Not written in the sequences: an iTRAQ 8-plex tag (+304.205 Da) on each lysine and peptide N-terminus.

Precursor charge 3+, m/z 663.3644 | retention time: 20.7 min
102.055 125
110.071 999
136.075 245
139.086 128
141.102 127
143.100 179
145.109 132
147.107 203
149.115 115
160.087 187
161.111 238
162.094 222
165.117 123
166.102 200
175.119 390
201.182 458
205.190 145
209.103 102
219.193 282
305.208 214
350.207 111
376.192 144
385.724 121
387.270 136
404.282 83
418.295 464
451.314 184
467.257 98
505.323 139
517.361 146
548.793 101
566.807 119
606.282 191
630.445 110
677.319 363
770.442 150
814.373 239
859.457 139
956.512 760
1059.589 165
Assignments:
y1	175.12
y3	387.27
y7	859.46
y8	956.51
b1	418.30
b2	505.32
b4²⁺	350.21
b5	770.44
b5²⁺	385.72
b6²⁺	467.26
H immonium	110.07
Y immonium	136.08
Proposed sequence: ISHGAYVPTQQDVLR
Estimated confidence: 0.99
Lower-ranked matches: none close
Modified residues: only the fixed ones; Calculated mass: 1987.0794 Da; Bond coverage: 9 of 14; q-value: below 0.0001; From protein: Adenylate cyclase-inhibiting G alpha protein (A0A3Q1EL38); Protein positions: 109-123; Organism: Acanthochromis polyacanthus; Measured neutral mass: 1987.071 Da; Order not shown by the fragments: H3-G4, T9-D12, V13-L14
Likely co-fragmented peptide: IVLEEGNLHATEGSGR, 3+, precursor 662.69. Ions: y4 376.19, b2 517.36, y6 606.28, b3 630.45, y7 677.32, y8 814.37, b7 1059.59

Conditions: The sample material stems from Acanthochromis polyacanthus. Conditions of this sample: material: whole brain; time: juvenile, 5 weeks old; extract: protein, tryptic peptides, SCX fractionated; mixed channels: control and elevated CO2 (short-term, long-term, inter-generational) for sensitive and tolerant parental phenotypes. The protease used was trypsin. The data come from Q Exactive HF.